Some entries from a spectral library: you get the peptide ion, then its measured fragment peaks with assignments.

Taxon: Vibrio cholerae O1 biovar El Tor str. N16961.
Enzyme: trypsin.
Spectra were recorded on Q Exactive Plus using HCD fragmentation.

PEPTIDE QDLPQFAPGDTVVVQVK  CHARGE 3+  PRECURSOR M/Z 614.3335
101.071: 18 a_1
104.053: 12
120.081: 100 immonium F
129.102: 20 y_1-H2O
136.076: 12
147.113: 19 y_1
157.133: 12
167.019: 37
173.128: 15
175.119: 18
185.128: 15
201.123: 16
226.118: 48 int APG
228.134: 13
268.165: 18
270.108: 25 int PGD
272.171: 23
357.175: 25 b_3
373.187: 16 int PQF
442.279: 15
473.308: 21 y_4
521.302: 31 y_10++
555.361: 26
569.294: 17 int PGDTVV
572.374: 32 y_5
582.288: 46 b_5
659.353: 13
660.398: 12
671.449: 12 y_6
684.405: 57
689.397: 39
729.375: 22
730.387: 20
797.497: 16
843.476: 27
911.530: 20
944.537: 27 y_9
1028.477: 15
1041.593: 53 y_10
1049.544: 12
Match confidence: near certain, 99%

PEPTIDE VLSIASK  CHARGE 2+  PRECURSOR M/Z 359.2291
101.071: 12
110.071: 11
120.080: 21
122.081: 30
127.039: 9
129.065: 8
129.102: 73 y_1-H2O
130.086: 14 y_1-NH3
134.044: 8
147.112: 52 y_1
157.133: 25
173.128: 8
175.118: 26
183.112: 8
185.164: 96 a_2
197.127: 11
200.139: 53
201.122: 23 y_4-NH3++
204.134: 9
213.159: 12 b_2
234.144: 44 y_2
239.105: 72
261.087: 8
287.005: 13
288.006: 26
288.202: 40
305.181: 41 y_3
323.016: 13
323.118: 44
341.018: 35
341.129: 78
341.182: 8
342.995: 12
472.248: 14
487.323: 10
488.278: 62
505.295: 100 y_5
588.366: 12
600.370: 9 y_6-H2O
618.380: 27 y_6
Match confidence: very likely, 95%

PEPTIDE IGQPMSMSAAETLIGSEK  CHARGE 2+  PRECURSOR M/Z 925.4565
101.071: 84 immonium Q
129.102: 9 y_1-H2O
147.113: 11 y_1
153.102: 24 b_2-H2O
171.113: 20 b_2
186.087: 9 int GQ
188.139: 20
201.105: 44 int PM-CO
229.100: 39 int PM
271.176: 16 a_3
298.121: 13 int PMS-H2O
299.171: 53 b_3
316.132: 37 int PMS
337.186: 11
363.187: 11 y_3
402.199: 9 y_4-H2O
409.153: 9
420.208: 75 y_4
429.163: 10
447.173: 13 int PMSM
527.268: 8 b_5
533.292: 39 y_5
534.207: 8 int PMSMS
587.231: 8
646.376: 22 y_6
747.424: 35 y_7
767.367: 17 y_15-H2O++
776.373: 70 y_15++
831.396: 29 y_16-H2O++
876.467: 34 y_8
947.504: 58 y_9
1001.435: 8
1018.541: 47 y_10
1019.558: 17
1105.573: 100 y_11
1236.613: 43 y_12
1305.634: 8 y_13-H2O
1323.645: 88 y_13
1454.688: 20 y_14
1551.738: 76 y_15
Match confidence: near certain, 99%